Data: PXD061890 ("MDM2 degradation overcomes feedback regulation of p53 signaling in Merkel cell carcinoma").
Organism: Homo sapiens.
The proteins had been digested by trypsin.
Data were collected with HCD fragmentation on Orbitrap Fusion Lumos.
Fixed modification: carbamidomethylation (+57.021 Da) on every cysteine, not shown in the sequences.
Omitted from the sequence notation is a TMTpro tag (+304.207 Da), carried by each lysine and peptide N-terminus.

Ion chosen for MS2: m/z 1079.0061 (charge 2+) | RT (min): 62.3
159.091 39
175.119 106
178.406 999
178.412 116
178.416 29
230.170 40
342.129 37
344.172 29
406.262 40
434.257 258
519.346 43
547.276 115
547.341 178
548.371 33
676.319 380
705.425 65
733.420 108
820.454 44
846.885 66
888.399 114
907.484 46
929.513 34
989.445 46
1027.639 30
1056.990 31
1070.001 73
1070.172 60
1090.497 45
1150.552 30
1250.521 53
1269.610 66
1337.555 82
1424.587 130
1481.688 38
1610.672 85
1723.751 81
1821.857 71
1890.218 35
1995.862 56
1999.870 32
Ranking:
#1 ELWSSCTTPDEWWR: 99%
PTMs: only the fixed ones
Formula: C91[13C]7H138N22[15N]2O29S
Calculated mass: 2155.9958 Da
Explained intensity: 59%
Cleavages seen: 11 of 13
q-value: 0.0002
From protein: Serine/threonine-protein kinase SMG1 (SMG1, Q96Q15)
Residues: 2299-2312
Measured neutral mass: 2155.998 Da
Peak identities:
| m/z | ion |
|---|---|
| 159.09 | W immonium |
| 175.12 | y1 |
| 342.13 | int. PDE |
| 344.17 | y2-17 |
| 406.26 | a1 |
| 434.26 | b1 |
| 519.35 | a2 |
| 547.28 | y3 |
| 547.34 | b2 |
| 676.32 | y4 |
| 705.43 | a3 |
| 733.42 | b3 |
| 820.45 | b4 |
| 888.40 | y6 |
| 907.48 | b5 |
| 989.45 | y7 |
| 1070.00 | p-18^2+ |
| 1090.50 | y8 |
| 1150.55 | b7-18 |
| 1250.52 | y9 |
| 1269.61 | b8 |
| 1337.56 | y10 |
| 1424.59 | y11 |
| 1481.69 | b10 |
| 1610.67 | y12 |
| 1723.75 | y13 |